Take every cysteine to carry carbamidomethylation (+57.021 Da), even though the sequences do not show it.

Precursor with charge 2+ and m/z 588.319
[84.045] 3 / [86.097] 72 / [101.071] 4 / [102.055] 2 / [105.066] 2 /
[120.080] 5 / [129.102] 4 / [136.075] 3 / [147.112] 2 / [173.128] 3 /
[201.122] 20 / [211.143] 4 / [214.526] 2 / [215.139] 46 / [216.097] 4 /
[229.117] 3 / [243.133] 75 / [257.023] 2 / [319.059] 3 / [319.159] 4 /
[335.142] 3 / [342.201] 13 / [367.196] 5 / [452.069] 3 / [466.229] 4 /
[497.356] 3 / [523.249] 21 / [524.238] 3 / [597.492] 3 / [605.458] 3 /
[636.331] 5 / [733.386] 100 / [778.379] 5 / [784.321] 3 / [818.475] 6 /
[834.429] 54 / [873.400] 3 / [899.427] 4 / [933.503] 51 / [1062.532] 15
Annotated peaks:
84.045	imm(E-H2O)
86.097	imm(L/I)
102.055	imm(E)
120.080	imm(F)
129.102	y1-H2O
147.112	y1
173.128	internal VT-CO
201.122	internal VT
211.143	internal PL
215.139	a2
229.117	internal EV
243.133	b2
319.159	y3
342.201	b3
367.196	y7^2
466.229	y4
523.249	y5
636.331	y6
733.386	y7
834.429	y8
933.503	y9
1062.532	y10
Top candidate: IEVTPLGFGDK
Reliability: 99%
Other candidates: none
Modifications: none
Molecular formula: C54H86N12O17
Theoretical neutral mass: 1174.6234 Da
Explained intensity: 90%
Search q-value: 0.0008
Source protein: Uncharacterized protein (GSPATT00039279001, A0D5H9)
Taxon: Paramecium tetraurelia

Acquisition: Taxonomy: Paramecium tetraurelia. The sample was digested using trypsin. The experiment used timsTOF Pro 2 as its mass spectrometer.